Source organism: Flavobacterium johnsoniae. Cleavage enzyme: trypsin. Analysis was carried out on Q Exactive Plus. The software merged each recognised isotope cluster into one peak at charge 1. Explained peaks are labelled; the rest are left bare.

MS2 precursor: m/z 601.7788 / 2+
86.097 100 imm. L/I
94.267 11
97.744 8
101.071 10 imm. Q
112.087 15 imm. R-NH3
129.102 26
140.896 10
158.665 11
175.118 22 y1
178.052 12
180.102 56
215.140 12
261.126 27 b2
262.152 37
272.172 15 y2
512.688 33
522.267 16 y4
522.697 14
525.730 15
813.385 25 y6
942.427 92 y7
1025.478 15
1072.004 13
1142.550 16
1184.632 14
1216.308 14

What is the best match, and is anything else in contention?
IM[+15.9949]EYQSYPR
Confidence: 99%

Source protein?
beta-N-acetylhexosaminidase (BKM63_23295, A0A1J7CJG8), residues 476 to 484; number of other genes with the same peptide: 1.

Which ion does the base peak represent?
m/z: 86.097 | Ion: imm. L/I | Description: the immonium ion of leucine or isoleucine

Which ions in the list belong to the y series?
y1, y2, y4, y6 and y7.